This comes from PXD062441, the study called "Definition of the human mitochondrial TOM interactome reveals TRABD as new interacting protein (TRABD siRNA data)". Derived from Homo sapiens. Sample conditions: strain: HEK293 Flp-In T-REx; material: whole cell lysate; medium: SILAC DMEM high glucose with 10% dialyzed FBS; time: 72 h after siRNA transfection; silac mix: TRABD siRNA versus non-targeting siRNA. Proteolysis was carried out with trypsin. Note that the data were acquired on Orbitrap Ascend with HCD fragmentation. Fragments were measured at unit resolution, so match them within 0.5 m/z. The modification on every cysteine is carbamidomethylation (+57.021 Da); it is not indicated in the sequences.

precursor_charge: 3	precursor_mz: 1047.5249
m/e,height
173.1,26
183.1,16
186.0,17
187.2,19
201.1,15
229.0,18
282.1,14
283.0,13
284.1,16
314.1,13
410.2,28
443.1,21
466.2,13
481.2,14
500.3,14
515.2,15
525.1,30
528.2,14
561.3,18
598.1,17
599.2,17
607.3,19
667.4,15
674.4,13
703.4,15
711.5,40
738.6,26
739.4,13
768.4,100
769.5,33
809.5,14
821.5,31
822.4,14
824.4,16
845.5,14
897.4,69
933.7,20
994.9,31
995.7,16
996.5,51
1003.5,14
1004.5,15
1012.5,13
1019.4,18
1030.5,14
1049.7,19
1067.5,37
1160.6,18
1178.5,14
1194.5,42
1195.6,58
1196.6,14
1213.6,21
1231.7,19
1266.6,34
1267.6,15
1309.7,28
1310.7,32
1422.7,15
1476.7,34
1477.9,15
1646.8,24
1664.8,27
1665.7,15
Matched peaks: y7 at 768.4, y8 at 897.4, y11 at 1195.6, y9 at 996.5, y6 at 711.5, y10 at 1067.5, y14 at 1476.7, y12 at 1266.6, y7 M+1 at 769.5, b15 at 1664.8, b15-H2O at 1646.8, b11-H2O at 1213.6, a2 at 187.2, b11 at 1231.7, b10 at 1160.6, y14 M+1 at 1477.9, b15 M+1 at 1665.7, y12 M+1 at 1267.6, y11 M+1 at 1196.6, b3 at 314.1
Top candidate: DVVFNYLHATAFQGTPLAQAVEGPSENVR(+10) - probable
Modifications: a heavy SILAC label on R29 | Elemental formula: C134[13C]6H212N34[15N]4O44 | Monoisotopic mass: 3139.5602 Da | Explained intensity: 45% | Cleavages seen: 11 of 28 | Organism: Homo sapiens | Neutral mass: 3139.553 Da | Residues whose order the peaks leave open: D1-V3, F4-T10, F12-T15, P16-L17, P24-R29